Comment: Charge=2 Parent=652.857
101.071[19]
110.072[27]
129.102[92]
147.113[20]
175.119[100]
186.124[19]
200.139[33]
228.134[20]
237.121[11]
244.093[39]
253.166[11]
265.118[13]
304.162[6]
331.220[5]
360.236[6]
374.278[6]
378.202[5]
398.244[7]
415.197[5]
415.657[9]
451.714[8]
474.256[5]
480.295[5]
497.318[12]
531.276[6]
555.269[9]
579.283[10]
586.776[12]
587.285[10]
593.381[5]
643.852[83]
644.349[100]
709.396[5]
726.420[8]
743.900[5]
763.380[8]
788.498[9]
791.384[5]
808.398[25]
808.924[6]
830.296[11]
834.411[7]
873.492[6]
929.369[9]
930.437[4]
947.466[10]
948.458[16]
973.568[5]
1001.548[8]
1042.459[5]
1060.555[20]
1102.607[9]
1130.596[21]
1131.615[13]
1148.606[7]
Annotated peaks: [(101.071, "a1"), (175.119, "y1"), (200.139, "a2"), (228.134, "b2"), (304.162, "y2"), (415.197, "y3-NH3"), (480.295, "b4-NH3"), (497.318, "b4"), (579.283, "y4"), (643.852, "prec-H2O++"), (644.349, "prec-NH3++"), (709.396, "b6-NH3"), (726.420, "b6"), (808.398, "y6"), (873.492, "b7"), (947.466, "y7-NH3"), (1001.548, "b8"), (1060.555, "y8-NH3"), (1130.596, "b9")]
Putative IDs:
1. QVLRQTFQER, 0.99
Modified residues: none; Chemical formula: C56H93N19O17; Calculated monoisotopic mass: 1303.6997 Da; Backbone bonds with an ion: 6 of 9; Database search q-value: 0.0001; Source protein: Transcription elongation factor SPT6 (Supt6h, Q62383); Location: 604-613; Taxon: Mus musculus; Measured neutral mass: 1303.699 Da; Order not fixed by the main ion series: Q1-V2, L3-R4, Q5-T6

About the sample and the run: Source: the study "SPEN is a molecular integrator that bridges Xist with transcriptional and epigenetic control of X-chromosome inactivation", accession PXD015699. The biological source of the sample is Mus musculus. Sample conditions: material: nuclear extract; extract: GFP-trap immunoprecipitate. Peptides were produced with trypsin as the protease. The measurements used Q Exactive HF-X as the mass spectrometer and HCD for fragmentation.